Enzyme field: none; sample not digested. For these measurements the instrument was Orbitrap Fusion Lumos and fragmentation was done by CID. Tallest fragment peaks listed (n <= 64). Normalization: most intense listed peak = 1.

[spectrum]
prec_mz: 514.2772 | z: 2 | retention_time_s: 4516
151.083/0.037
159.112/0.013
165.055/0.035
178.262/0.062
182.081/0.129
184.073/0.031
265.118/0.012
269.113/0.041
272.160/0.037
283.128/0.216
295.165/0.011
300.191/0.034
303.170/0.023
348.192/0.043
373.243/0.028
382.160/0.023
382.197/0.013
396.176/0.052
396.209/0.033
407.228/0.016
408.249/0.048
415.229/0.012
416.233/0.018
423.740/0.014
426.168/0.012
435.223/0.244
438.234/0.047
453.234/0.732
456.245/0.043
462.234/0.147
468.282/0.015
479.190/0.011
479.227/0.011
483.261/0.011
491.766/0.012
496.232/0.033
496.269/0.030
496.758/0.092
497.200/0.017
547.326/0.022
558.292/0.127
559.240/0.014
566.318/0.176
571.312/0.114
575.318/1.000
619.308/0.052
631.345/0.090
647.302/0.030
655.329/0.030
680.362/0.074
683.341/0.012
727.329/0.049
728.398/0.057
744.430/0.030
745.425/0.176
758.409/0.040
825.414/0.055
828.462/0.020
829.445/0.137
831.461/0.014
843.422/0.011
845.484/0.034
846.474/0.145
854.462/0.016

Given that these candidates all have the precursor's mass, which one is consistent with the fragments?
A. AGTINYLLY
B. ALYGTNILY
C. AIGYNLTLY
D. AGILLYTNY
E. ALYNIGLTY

Answer: E, ALYNIGLTY.

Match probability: 0.99
Ion assignments:
| m/z | ion |
|---|---|
| 182.081 | y(1) |
| 265.118 | y(2)-H2O |
| 272.160 | int(GLT) |
| 283.128 | y(2) |
| 348.192 | b(3) |
| 396.209 | y(3) |
| 435.223 | y(4)-H2O |
| 453.234 | y(4) |
| 462.234 | b(4) |
| 547.326 | a(5) |
| 558.292 | b(5)-NH3 |
| 566.318 | y(5) |
| 575.318 | b(5) |
| 680.362 | y(6) |
| 728.398 | b(7)-NH3 |
| 745.425 | b(7) |
| 825.414 | y(7)-H2O |
| 828.462 | b(8)-H2O |
| 829.445 | b(8)-NH3 |
| 843.422 | y(7) |
| 846.474 | b(8) |